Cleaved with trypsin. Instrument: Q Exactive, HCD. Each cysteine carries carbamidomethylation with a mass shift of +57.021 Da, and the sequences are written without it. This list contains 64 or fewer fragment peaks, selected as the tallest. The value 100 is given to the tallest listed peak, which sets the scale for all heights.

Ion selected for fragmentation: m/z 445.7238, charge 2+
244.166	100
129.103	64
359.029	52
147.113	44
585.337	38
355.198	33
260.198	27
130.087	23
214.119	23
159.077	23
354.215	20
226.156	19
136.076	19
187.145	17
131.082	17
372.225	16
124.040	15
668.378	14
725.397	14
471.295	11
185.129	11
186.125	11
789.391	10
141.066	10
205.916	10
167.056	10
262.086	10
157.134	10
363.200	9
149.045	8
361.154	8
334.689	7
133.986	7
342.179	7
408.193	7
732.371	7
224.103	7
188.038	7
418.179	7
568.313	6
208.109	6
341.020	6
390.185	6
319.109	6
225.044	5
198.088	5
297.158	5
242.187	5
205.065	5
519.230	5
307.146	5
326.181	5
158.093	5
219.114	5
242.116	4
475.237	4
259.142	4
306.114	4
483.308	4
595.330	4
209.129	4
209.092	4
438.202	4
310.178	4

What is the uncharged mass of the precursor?
By the relation M = (m/z − 1.00728) × 2, M is 889.433 Da.

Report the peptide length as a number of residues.
A total of 8 residues.

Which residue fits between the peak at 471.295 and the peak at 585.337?
A difference of 114.042 is observed; it matches asparagine (N), residue mass 114.043.

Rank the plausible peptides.
TGM[Oxidation]NVQPK, probability 99%

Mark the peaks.
y1 (147.113), y2 (244.166), y3 (372.225), y4 (471.295), y5 (585.337), y6 (732.371), y7 (789.391), b2 (159.077), b3 (306.114), b5 (519.230), y1-H2O (129.103), y1-NH3 (130.087), y2-H2O (226.156), y3-H2O (354.215), y3-NH3 (355.198), y5-NH3 (568.313), y6-CH4SO (668.378), y7-CH4SO (725.397), b2-H2O (141.066), b3-CH4SO (242.116), a2 (131.082), internal GM[Oxidation]N (319.109), internal NVQ (342.179), internal M[Oxidation]NV (361.154), internal GM[Oxidation]NV (418.179)

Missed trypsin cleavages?
No, none.